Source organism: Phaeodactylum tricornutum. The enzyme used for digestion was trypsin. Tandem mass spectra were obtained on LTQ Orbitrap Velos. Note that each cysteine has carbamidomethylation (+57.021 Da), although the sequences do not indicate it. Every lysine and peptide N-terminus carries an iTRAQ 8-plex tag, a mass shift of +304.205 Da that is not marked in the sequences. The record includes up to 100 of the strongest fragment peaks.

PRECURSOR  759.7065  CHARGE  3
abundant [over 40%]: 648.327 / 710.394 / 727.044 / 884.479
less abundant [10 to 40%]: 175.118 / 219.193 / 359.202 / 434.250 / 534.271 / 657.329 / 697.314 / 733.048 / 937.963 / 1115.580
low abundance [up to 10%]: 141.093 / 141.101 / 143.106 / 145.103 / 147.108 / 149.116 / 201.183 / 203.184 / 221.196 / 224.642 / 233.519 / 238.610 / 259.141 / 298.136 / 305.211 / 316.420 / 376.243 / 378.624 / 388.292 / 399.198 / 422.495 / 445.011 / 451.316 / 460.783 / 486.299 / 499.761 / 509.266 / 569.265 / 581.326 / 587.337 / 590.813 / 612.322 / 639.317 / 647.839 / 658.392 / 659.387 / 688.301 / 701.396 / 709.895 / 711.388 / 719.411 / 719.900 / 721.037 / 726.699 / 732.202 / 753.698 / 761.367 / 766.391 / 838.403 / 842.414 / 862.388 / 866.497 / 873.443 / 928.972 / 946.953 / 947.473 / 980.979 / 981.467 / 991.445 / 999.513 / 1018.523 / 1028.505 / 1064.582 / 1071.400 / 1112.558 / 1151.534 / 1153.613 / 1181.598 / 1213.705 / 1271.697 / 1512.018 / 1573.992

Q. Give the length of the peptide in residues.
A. The peptide has 17 residues.

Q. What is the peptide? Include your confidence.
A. EFSSSRS[Phospho]LDPEATPITR [0.98]

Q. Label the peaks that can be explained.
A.
y1 175.118
y4 486.299
y6 658.392
y8 884.479
y9 999.513
b1 434.250
b2 581.326
b5 842.414
b6^2 499.761
b9^2 697.314
y2-NH3 259.141
y11-H3PO4 1181.598
y16-H3PO4^2 873.443
b7-H3PO4^2 534.271
b8-H3PO4^2 590.813
b9-H3PO4^2 648.327
b9-H2O^2 688.301
b11-H3PO4^2 761.367
prec-H3PO4^3 727.044
prec-H2O^3 753.698
PEA internal 298.136
cleaved tag 305.211

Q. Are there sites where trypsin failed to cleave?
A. n = 1; after R6.

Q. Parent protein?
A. Uncharacterized protein (PHATRDRAFT_44848, B7FVV9), residues 429 to 445.